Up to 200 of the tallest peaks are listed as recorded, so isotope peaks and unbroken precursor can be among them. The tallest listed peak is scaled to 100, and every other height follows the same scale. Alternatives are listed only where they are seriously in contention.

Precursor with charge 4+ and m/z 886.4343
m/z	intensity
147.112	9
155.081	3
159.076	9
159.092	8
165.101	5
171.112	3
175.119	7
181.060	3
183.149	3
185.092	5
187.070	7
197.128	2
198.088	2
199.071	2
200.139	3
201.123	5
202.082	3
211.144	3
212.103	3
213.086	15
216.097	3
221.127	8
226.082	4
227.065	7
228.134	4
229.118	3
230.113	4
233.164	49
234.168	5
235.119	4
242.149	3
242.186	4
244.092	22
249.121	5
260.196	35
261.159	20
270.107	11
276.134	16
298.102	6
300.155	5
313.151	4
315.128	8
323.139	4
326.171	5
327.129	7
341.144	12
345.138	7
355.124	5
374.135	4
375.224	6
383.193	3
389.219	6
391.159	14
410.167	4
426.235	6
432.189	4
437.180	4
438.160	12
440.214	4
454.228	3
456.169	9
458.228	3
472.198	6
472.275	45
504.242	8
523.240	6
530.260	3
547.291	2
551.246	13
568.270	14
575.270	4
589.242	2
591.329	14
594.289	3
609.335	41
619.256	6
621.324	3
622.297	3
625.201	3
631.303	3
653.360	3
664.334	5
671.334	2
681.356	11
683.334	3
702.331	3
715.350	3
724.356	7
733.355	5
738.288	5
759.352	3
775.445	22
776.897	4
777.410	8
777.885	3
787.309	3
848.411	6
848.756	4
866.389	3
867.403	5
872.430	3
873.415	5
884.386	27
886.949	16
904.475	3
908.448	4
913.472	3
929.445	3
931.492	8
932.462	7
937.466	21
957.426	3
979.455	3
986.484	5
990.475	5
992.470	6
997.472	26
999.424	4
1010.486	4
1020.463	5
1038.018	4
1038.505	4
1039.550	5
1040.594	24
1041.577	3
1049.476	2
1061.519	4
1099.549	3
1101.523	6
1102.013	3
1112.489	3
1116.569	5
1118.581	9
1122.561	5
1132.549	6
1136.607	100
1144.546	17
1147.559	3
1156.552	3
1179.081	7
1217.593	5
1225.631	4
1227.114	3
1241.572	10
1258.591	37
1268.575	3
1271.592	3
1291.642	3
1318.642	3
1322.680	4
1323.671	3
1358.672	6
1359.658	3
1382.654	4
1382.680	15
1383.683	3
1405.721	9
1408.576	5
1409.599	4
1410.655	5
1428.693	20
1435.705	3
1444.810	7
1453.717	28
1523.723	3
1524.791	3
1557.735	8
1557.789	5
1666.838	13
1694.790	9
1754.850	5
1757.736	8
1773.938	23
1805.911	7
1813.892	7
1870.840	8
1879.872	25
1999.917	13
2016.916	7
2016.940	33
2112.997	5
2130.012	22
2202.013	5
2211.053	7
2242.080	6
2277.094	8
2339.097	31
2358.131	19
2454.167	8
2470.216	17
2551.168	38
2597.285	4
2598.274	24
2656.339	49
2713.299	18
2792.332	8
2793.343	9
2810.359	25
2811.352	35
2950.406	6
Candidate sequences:
- LFQDAGTPDGALNIIHGQHEAVNFIC(cam)DHPDIK - very high, 99%
Mods: carbamidomethylation on C26
Explained intensity: 50%
Cleavages seen: 25 of 31
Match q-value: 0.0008
Taxon: Cricetulus griseus
Measured neutral mass: 3541.708 Da
Residues whose order the peaks leave open: L1-F2, G6-T7, G10-A11, N13-I14, G17-Q18, A21-V22
Peak assignments:
147.112  y1
260.196  y2
375.224  y3
472.275  y4
609.335  y5
724.356  y6
884.386  y7
997.472  y8
1144.546  y9
1258.591  y10
1428.693  y12
1557.735  y13
1694.790  y14
1879.872  y16
2016.940  y17
2130.012  y18
1179.081  y20(2+)
2470.216  y21
2598.274  y23
2713.299  y24
2810.359  y25
937.466  y25(3+)
261.159  b2
389.219  b3
504.242  b4
575.270  b5
733.355  b7
242.186  y2-18
591.329  y5-18
866.389  y7-18
979.455  y8-18
1241.572  y10-17
1410.655  y12-18
1999.917  y17-17
2112.997  y18-17
2339.097  y20-18
1227.114  y21-17(2+)
2792.332  y25-18
2950.406  y27-18
715.350  b7-18
233.164  a2
159.076  internal-GT
171.112  internal-AV
185.092  internal-PD-28
187.070  internal-DA
200.139  internal-LN-28
201.123  internal-DI-28
212.103  internal-AGT-18
213.086  internal-PD
216.097  internal-QD-28
228.134  internal-LN
229.118  internal-DI
230.113  internal-AGT
235.119  internal-HP
242.149  internal-GAL
244.092  internal-QD
270.107  internal-PDG
276.134  internal-FQ
300.155  internal-EAV
315.128  internal-QDA
326.171  internal-PDI
341.144  internal-PDGA
345.138  internal-DAGT
391.159  internal-FQD
454.228  internal-PDGAL
568.270  internal-PDGALN
234.168  a2 M+1
2793.343  y25-18 M+1
2811.352  y25 M+1

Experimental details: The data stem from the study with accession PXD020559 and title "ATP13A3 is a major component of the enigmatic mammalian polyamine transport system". The specimen is from Cricetulus griseus. Conditions of this sample: strain: CHO cells; material: cells; extract: membrane fraction. Digestion was done with trypsin. Tandem mass spectra were obtained on Q Exactive HF. Fragment peaks have been charge-reduced to 1+ wherever their charge could be determined.